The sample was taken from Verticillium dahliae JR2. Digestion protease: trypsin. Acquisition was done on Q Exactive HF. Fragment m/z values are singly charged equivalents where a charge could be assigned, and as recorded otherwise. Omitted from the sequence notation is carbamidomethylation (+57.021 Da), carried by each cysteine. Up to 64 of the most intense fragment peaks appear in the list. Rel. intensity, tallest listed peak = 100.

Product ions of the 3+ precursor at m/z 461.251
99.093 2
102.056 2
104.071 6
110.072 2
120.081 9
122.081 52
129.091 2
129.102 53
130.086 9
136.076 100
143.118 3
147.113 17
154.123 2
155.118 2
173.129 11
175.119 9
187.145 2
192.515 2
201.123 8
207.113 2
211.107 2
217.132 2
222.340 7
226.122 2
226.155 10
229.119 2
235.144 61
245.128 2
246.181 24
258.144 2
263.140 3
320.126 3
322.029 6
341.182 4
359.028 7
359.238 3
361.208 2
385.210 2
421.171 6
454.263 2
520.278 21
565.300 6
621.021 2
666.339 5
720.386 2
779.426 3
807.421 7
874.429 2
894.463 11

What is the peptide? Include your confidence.
YVPKDITGFDVK
ID confidence: 99%

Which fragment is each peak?
136.08 (imm Y) | 235.14 (a2+) | 129.10 (y1-H2O+) | 246.18 (y2+) | 147.11 (y1+) | 894.46 (y8+) | 226.16 (internal PK) | 130.09 (y1-NH3+) | 120.08 (imm F) | 201.12 (internal DI-CO) | 421.17 (internal TGFD) | 565.30 (y5+) | 666.34 (y6+) | 341.18 (internal PKD) | 779.43 (y7+) | 263.14 (b2+) | 320.13 (internal GFD) | 229.12 (internal DI) | 245.13 (b2-H2O+) | 454.26 (internal PKDI) | 361.21 (y3+)

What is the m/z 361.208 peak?
The peak at m/z 361.208 is y3+: the last 3 residues (DVK), charge 1+.

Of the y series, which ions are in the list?
y1, y2, y3, y5, y6, y7 and y8.